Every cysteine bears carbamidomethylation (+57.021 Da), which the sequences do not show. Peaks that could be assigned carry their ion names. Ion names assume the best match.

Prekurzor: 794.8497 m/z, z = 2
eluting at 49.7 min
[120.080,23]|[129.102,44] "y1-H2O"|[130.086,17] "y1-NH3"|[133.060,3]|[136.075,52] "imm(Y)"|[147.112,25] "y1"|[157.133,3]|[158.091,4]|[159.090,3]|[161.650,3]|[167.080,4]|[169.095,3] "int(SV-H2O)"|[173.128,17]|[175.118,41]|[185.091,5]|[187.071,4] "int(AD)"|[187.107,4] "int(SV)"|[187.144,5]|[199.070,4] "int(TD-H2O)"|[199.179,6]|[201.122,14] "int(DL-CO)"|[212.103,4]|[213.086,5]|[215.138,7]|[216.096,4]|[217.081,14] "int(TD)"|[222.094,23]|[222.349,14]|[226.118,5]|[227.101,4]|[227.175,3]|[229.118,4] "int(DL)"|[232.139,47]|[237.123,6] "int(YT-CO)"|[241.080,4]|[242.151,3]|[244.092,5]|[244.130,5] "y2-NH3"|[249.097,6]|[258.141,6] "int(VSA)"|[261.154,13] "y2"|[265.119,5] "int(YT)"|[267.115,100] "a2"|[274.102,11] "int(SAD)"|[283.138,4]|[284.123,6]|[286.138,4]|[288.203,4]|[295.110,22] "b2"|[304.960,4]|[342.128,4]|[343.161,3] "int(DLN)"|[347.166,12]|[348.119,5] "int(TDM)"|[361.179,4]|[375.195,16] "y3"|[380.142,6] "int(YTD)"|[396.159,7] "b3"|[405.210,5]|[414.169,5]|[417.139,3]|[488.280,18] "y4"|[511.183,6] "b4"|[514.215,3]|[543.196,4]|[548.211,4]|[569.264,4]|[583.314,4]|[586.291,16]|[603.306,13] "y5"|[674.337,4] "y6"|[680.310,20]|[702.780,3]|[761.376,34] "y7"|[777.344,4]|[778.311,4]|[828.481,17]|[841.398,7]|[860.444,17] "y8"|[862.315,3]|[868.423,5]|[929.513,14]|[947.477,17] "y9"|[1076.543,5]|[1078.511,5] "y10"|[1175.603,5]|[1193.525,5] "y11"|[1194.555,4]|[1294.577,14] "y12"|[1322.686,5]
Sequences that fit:
* MYTDMSVSADLNNK: 0.99
Molecular formula: C65H105N17O25S2; Backbone bonds with an ion: 12 of 13; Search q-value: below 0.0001; Neutral mass: 1587.685 Da; Order taken from the database: M1-Y2

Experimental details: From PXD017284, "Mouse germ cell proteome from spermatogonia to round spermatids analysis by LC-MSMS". The sample is from Mus musculus. Proteolytic enzyme: trypsin. Recorded with HCD fragmentation (instrument: Q Exactive HF).